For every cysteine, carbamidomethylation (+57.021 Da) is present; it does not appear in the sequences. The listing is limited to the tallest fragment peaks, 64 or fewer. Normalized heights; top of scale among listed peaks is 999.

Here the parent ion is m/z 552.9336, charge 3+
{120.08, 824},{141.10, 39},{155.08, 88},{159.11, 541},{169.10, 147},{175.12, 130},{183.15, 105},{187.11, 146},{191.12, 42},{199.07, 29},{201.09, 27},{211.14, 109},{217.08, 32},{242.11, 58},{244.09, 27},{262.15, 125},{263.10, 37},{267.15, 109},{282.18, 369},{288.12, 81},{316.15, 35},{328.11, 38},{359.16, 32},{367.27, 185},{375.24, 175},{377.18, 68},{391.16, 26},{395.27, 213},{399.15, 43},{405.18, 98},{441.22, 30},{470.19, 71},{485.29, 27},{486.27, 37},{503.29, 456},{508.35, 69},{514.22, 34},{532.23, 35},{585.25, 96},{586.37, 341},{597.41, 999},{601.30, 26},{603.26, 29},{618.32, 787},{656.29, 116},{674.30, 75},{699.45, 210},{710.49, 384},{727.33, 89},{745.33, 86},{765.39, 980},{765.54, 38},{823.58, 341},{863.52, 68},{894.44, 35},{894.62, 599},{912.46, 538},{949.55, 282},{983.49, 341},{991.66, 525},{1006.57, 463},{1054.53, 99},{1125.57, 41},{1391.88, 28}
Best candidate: SVESEAAAFFDQISR - 99%
PTMs: none | Monoisotopic mass: 1655.7791 Da | Precursor mass error: -0.1 ppm | Bonds covered: 12 of 14 | Specificity: one end was not made by the enzyme
Fragment assignments:
m/z 120.08: Imm-F
m/z 159.11: a2
m/z 169.10: b2-H2O
m/z 175.12: y1
m/z 187.11: b2
m/z 199.07: internal ES-H2O
m/z 201.09: internal EA
m/z 217.08: internal ES
m/z 244.09: internal DQ
m/z 262.15: y2
m/z 263.10: internal FD
m/z 288.12: internal SEA
m/z 316.15: b3
m/z 359.16: internal SEAA
m/z 375.24: y3
m/z 391.16: internal FDQ
m/z 485.29: y4-H2O
m/z 486.27: y4-NH3
m/z 503.29: y4
m/z 514.22: b5-H2O
m/z 532.23: b5
m/z 585.25: b6-H2O
m/z 601.30: y5-NH3
m/z 603.26: b6
m/z 618.32: y5
m/z 656.29: b7-H2O
m/z 674.30: b7
m/z 727.33: b8-H2O
m/z 745.33: b8
m/z 765.39: y6
m/z 894.44: y7-H2O
m/z 912.46: y7
m/z 983.49: y8
m/z 1054.53: y9
m/z 1125.57: y10

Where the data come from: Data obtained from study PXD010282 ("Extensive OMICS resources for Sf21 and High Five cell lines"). Species listed for the study: Spodoptera frugiperda and Trichoplusia ni. Sample conditions: strain: High Five; material: cells; extract: tryptic peptides, high pH reversed-phase prefractionated; method: MaxQuant Andromeda peak list, HCD FTMS. The sample was digested using trypsin. Charge deconvolution was applied to those fragments whose charge was readable.